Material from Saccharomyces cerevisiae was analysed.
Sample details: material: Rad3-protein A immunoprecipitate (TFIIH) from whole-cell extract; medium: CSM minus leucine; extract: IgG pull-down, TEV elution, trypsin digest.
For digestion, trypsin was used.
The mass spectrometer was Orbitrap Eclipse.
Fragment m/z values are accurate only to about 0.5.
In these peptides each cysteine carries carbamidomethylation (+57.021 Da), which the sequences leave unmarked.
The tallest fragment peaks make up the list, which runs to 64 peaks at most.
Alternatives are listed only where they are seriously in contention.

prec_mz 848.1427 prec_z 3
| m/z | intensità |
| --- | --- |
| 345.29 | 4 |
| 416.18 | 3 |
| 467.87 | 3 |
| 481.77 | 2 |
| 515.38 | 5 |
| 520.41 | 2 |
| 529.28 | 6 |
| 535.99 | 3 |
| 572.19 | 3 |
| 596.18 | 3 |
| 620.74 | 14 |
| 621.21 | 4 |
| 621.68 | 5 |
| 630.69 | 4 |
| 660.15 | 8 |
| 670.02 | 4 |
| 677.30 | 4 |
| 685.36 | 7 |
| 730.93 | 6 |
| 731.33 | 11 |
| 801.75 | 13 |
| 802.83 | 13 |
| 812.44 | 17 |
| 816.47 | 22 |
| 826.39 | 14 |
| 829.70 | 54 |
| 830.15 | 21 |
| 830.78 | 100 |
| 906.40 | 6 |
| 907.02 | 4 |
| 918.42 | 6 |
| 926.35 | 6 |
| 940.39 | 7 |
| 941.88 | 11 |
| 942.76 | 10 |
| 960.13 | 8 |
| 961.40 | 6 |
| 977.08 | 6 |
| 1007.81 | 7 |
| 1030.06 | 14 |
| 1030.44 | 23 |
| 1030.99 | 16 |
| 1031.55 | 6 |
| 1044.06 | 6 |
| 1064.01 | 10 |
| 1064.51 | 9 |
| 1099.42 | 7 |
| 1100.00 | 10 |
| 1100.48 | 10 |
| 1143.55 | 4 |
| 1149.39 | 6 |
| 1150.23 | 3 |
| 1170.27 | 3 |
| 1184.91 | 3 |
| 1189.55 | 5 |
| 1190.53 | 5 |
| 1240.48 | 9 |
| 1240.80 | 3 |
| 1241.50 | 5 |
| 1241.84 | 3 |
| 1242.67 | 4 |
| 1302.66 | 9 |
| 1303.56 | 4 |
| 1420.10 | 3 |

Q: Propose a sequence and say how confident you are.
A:
* KGDTVAIYLPMIPEAVIAMLAVAR (0.98)

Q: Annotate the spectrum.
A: y3 at 345.29, y4 at 416.18, y5 at 529.28, y7 at 731.33, y11 at 1143.55, y12 at 1240.48, y12²⁺ at 620.74, y13²⁺ at 677.30, b6 at 572.19, b7 at 685.36, b9 at 961.40, b11 at 1189.55, b12 at 1302.66, b17²⁺ at 906.40, b18²⁺ at 941.88, b20²⁺ at 1064.01, b21²⁺ at 1100.00, y8-H2O at 826.39, a10 at 1030.44, b11 iso1 at 1190.53, b12 iso1 at 1303.56

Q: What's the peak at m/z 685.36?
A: The peak at m/z 685.36 belongs to b7, i.e. the first 7 residues (KGDTVAI), charge 1+.